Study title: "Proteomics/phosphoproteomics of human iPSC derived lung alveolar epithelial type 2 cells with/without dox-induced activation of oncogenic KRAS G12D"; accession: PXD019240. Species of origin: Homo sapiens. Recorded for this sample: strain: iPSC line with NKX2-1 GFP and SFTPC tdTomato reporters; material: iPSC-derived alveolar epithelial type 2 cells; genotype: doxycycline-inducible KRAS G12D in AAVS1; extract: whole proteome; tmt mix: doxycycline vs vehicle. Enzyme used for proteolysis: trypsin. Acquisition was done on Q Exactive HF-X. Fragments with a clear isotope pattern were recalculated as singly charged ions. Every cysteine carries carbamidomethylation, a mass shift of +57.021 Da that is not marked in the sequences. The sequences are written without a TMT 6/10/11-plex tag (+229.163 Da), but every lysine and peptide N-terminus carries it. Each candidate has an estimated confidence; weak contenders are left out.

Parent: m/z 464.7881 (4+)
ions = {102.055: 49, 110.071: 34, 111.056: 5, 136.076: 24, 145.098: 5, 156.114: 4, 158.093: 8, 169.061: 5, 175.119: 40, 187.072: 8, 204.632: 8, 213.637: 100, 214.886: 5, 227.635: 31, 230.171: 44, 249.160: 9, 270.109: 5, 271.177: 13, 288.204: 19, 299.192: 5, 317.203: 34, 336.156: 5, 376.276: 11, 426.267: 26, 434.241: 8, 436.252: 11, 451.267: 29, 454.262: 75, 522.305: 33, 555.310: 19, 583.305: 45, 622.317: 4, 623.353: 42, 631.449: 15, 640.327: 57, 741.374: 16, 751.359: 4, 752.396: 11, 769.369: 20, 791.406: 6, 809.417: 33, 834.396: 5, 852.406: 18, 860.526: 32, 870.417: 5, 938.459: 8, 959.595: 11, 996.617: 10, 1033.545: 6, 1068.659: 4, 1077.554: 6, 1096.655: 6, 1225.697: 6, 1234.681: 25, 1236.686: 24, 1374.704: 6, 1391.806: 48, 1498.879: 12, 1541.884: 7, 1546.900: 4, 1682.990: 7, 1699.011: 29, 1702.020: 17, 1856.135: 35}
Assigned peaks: 376.276 is y1, 631.449 is y3, 996.617 is y6, 860.526 is b4, 959.595 is b5, 1096.655 is b6, 1225.697 is b7, 1068.659 is a6, 1856.135 is prec, 102.055 is immonium E, 110.071 is immonium H, 230.171 is intact tag
Potential peptides:
1. KASDVHEVRK (prob. 0.90)
Modifications: only the fixed ones
Chemical formula: C73[13C]12H145N20[15N]3O22
Theoretical neutral mass: 1855.1248 Da
Explained intensity: 21%
Protein: Pyruvate kinase PKM (PKM, P14618)
Location: 247-256